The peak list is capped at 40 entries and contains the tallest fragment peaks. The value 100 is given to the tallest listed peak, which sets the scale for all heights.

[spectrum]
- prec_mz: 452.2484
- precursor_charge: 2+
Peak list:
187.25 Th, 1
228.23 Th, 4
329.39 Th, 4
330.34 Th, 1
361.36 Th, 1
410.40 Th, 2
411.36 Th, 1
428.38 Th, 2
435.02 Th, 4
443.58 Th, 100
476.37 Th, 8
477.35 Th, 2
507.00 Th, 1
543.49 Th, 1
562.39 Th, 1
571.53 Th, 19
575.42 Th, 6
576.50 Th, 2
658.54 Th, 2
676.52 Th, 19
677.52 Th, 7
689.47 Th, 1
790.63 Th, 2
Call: LNTVDSVR
Confidence: very strong
Runners-up: nothing close
PTMs: none | Calculated mass: 902.4821 Da | Precursor error: +0.1 ppm
Ions assigned:
  361.36 y(3) +SVR
  476.37 y(4) +D
  575.42 y(5) +V
  676.52 y(6) +T
  228.23 b(2) +LN
  329.39 b(3) +T
  428.38 b(4) +V
  410.40 b(4)-H2O
  443.58 p-H2O++
  477.35 y(4) isotope
  576.50 y(5) isotope
  677.52 y(6) isotope

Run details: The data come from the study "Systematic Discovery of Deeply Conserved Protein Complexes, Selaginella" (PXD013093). This sample is of Selaginella moellendorffii origin. The sample: run type: fraction series; material: green tissue; extract: native protein extract, size exclusion chromatography; fraction: SEC fraction 20. Cleaved with trypsin. Measured on Orbitrap Fusion Lumos. The fragment scans are low resolution (about ±0.5 m/z).